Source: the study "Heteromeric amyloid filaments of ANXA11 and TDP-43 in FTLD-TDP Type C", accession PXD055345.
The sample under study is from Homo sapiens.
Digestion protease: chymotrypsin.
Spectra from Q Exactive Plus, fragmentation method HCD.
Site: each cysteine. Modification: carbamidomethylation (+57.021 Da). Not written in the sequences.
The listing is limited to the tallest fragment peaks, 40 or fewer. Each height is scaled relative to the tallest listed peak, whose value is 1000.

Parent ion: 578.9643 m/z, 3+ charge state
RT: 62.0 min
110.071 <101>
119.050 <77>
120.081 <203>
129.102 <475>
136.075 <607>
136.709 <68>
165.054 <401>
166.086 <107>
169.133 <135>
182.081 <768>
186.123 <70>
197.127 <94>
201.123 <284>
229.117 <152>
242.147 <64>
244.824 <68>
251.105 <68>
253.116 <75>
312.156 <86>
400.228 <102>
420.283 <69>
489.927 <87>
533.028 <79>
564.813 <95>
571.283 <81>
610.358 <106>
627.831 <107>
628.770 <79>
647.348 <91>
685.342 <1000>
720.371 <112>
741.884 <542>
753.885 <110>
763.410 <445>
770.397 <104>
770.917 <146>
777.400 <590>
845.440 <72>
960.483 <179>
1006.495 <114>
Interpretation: DIEVNTRRAQADLAY
ID confidence: fairly confident, 90%
Chemical formula: C73H119N23O26 | Calculated mass: 1733.8697 Da | Precursor error: +0.8 ppm | Explained intensity: 52% | Cleavages seen: 5 of 14 | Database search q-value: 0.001 | From protein: Flotillin-1 (FLOT1, O75955) | Taxon: Homo sapiens | Measured neutral mass: 1733.871 Da
Fragment matches: 182.081 y1, 253.116 y2, 753.885 y13++, 229.117 b2, 627.831 b11++, 685.342 b12++, 741.884 b13++, 777.400 b14++, 201.123 a2, 136.075 imm Y